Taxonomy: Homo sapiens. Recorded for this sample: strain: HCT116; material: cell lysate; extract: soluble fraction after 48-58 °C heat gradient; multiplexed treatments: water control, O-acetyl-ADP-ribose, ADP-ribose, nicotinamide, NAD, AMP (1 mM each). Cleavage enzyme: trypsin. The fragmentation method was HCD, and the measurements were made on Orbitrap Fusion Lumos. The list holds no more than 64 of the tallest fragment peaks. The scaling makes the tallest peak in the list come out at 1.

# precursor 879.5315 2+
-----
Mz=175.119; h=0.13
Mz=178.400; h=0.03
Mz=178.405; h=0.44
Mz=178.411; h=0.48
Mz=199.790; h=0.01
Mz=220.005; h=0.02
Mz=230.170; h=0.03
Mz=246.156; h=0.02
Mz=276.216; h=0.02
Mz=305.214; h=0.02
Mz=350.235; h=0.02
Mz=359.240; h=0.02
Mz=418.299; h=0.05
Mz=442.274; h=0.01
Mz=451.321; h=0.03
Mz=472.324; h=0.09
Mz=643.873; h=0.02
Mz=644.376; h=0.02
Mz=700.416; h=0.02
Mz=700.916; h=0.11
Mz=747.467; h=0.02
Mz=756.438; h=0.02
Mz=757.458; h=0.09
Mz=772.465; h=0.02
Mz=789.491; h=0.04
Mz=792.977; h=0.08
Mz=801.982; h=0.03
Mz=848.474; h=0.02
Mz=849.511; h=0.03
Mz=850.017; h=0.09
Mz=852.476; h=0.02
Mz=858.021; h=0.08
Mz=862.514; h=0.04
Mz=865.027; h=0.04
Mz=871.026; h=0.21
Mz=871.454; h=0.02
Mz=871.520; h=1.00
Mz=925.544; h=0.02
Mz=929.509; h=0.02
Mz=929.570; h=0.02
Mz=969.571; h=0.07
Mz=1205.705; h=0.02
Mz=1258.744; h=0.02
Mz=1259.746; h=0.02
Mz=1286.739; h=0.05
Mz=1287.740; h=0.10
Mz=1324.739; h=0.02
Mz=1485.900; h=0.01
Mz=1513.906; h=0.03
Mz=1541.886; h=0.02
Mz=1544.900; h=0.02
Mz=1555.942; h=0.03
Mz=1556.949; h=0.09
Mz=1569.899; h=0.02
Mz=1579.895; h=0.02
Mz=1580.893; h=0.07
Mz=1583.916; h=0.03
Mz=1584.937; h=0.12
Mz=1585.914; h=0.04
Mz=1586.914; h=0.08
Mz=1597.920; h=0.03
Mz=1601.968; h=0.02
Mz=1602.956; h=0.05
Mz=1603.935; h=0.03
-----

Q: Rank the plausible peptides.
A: [TMTpro]-LSQRPTVAELLAR
Reliability: 99%
Other possibilities: none

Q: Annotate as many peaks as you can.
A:
mz,ion
871.03,precursor-NH3++
175.12,y1
472.32,y4
969.57,y9
418.30,b1
1286.74,b9
789.49,b4
305.21,cleaved tag
1259.75,a9 isotope
644.38,b9++ isotope
1258.74,a9
643.87,b9++
359.24,y3
700.42,b10++
772.47,b4-NH3
246.16,y2

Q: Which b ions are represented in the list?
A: b1, b4, b9 and b10.

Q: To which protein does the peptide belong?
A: Phosphatase and actin regulator 4 (PHACTR4, Q8IZ21), residues 627 to 639.

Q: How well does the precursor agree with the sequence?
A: Compared with the calculated m/z (879.5315), the error amounts to 0.0 ppm.

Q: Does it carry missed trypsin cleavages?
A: No missed sites.